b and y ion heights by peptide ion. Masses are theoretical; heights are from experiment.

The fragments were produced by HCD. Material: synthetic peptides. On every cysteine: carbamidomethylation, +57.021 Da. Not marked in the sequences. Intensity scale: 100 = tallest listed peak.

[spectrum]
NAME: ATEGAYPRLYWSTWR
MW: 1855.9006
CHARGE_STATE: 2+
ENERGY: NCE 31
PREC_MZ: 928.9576
ion at 173.092, 4 [b2]
ion at 175.119, 31 [y1]
ion at 359.156, 3 [b4]
ion at 361.198, 3 [y2]
ion at 430.193, 8 [b5]
ion at 549.278, 3 [y4]
ion at 632.833, 9 [y9^2]
ion at 714.365, 3 [y10^2]
ion at 735.357, 3 [y5]
ion at 778.394, 100 [y12^2]
ion at 842.915, 9 [y13^2]
ion at 846.410, 4 [b8]
ion at 898.421, 10 [y6]
ion at 1011.505, 10 [y7]
ion at 1122.558, 4 [b10]
ion at 1308.637, 10 [b11]
ion at 1395.669, 3 [b12]
ion at 1496.717, 10 [b13]
ion at 1682.796, 4 [b14]

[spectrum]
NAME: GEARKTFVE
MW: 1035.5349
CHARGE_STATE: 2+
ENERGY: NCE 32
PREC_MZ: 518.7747
ion at 148.060, 64 [y1]
ion at 187.071, 44 [b2]
ion at 247.129, 65 [y2]
ion at 258.108, 5 [b3]
ion at 322.180, 9 [b6^2]
ion at 395.714, 52 [b7^2]
ion at 414.210, 12 [b4]
ion at 425.743, 59 [y7^2]
ion at 445.248, 88 [b8^2]
ion at 490.264, 5 [y8^2]
ion at 542.305, 37 [b5]
ion at 643.352, 39 [b6]
ion at 790.421, 100 [b7]
ion at 850.478, 19 [y7]
ion at 889.489, 24 [b8]

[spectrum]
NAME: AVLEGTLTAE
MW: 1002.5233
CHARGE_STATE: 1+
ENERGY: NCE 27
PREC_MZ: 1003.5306
ion at 284.197, 26 [b3]
ion at 413.239, 34 [b4]
ion at 571.309, 100 [b6]
ion at 591.298, 19 [y6]
ion at 684.393, 52 [b7]
ion at 720.341, 21 [y7]
ion at 785.440, 36 [b8]
ion at 833.425, 24 [y8]
ion at 856.477, 27 [b9]

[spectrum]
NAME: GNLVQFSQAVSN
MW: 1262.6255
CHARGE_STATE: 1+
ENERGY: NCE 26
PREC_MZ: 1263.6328
ion at 285.156, 46 [b3]
ion at 384.224, 32 [b4]
ion at 512.283, 27 [b5]
ion at 659.351, 39 [b6]
ion at 746.383, 28 [b7]
ion at 874.442, 20 [b8]
ion at 880.416, 23 [y8]
ion at 945.479, 100 [b9]
ion at 1044.547, 78 [b10]

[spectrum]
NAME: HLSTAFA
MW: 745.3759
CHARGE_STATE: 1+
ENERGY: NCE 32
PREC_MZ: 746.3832
ion at 237.123, 6 [y2]
ion at 251.150, 100 [b2]
ion at 308.160, 2 [y3]
ion at 338.182, 14 [b3]
ion at 439.230, 8 [b4]
ion at 510.267, 23 [b5]
ion at 657.336, 15 [b6]

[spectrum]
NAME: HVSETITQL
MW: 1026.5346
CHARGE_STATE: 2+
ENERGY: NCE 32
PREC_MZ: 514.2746
ion at 132.102, 19 [y1]
ion at 237.135, 55 [b2]
ion at 260.160, 16 [y2]
ion at 277.632, 2 [b5^2]
ion at 324.167, 6 [b3]
ion at 361.208, 9 [y3]
ion at 384.698, 19 [b7^2]
ion at 453.209, 21 [b4]
ion at 554.257, 100 [b5]
ion at 667.341, 51 [b6]
ion at 768.389, 14 [b7]
ion at 896.447, 6 [b8]